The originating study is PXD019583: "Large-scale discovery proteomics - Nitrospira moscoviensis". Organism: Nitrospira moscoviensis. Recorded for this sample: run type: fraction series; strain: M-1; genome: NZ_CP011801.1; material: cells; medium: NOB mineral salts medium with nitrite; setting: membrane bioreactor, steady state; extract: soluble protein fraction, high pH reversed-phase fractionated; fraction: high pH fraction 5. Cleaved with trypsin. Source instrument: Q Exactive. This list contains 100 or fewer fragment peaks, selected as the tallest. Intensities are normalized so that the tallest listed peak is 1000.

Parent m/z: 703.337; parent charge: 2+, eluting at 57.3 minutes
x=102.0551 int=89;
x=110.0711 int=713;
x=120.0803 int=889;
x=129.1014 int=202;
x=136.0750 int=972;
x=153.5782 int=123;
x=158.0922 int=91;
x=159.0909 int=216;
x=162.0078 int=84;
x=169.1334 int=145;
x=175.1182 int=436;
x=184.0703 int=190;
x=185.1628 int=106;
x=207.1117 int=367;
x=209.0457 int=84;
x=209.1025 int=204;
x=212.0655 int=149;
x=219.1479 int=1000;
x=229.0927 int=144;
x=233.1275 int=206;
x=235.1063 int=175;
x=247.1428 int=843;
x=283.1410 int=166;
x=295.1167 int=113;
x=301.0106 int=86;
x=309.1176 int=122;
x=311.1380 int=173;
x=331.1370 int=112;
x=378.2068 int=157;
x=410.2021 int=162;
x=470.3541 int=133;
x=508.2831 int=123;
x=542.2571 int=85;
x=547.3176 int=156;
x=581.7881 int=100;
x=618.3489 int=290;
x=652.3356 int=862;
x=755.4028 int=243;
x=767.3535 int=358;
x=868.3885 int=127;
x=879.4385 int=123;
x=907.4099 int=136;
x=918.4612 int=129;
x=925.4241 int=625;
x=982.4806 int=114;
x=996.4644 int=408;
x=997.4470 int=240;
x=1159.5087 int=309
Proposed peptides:
  VFYAGTN[+0.9840]GSGLYR - 99%
Elemental formula: C64H92N16O20; Calculated monoisotopic mass: 1404.6674 Da; Intensity explained: 62%; Protein match: Sortilin N-terminal domain-containing protein (NITMOv2_0612, A0A0K2G7W5); Residues: 308-320; Order not fixed by the main ion series: V1-F2, G5-T6, G8-S9, G10-Y12
Fragment annotation:
imm(F): 120.0803
imm(Y): 136.0750
y1-NH3+: 158.0922
y1+: 175.1182
YA-CO internal: 207.1117
a2+: 219.1479
YA internal: 235.1063
b2+: 247.1428
FY-CO internal: 283.1410
FY internal: 311.1380
b3+: 410.2021
y4+: 508.2831
y6+: 652.3356
y7+: 767.3535
y9-H2O+: 907.4099
y9+: 925.4241
y10+: 996.4644
y11+: 1159.5087